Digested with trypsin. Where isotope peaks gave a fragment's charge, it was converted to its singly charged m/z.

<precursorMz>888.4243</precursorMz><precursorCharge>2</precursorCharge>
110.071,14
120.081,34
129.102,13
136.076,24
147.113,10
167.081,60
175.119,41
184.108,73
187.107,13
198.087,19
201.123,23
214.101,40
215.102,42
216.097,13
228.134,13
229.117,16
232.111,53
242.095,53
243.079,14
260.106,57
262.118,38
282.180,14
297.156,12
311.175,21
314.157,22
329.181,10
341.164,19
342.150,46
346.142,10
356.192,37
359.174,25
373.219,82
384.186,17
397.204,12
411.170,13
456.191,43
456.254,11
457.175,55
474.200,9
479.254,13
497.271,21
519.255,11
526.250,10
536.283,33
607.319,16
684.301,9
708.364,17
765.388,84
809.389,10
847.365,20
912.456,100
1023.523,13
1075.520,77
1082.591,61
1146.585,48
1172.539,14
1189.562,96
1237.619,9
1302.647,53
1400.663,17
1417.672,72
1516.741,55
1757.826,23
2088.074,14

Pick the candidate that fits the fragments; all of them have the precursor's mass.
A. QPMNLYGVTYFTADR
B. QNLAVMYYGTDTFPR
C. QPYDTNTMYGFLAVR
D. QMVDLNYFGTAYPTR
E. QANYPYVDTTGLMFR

Answer: D

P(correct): 99%
Annotation: 912.456 y8, 1189.562 y10, 765.388 y7, 373.219 y3, 1075.520 y9, 1417.672 y12, 260.106 b2, 1516.741 y13, 457.175 b4-NH3, 1302.647 y11, 232.111 a2, 242.095 b2-H2O, 342.150 b3-NH3, 456.191 b4-H2O, 215.102 int VD, 175.119 y1, 356.192 y3-NH3, 120.081 imm(F), 536.283 y4, 359.174 b3, 136.076 imm(Y), 201.123 int DL-CO, 847.365 b7-NH3, 341.164 b3-H2O, 708.364 y6, 229.117 int DL, 607.319 y5, 1172.539 y10-NH3, 243.079 b2-NH3, 228.134 int LN, 187.107 int VD-CO, 519.255 y4-NH3, 346.142 int MVD, 474.200 b4, 684.301 b6-NH3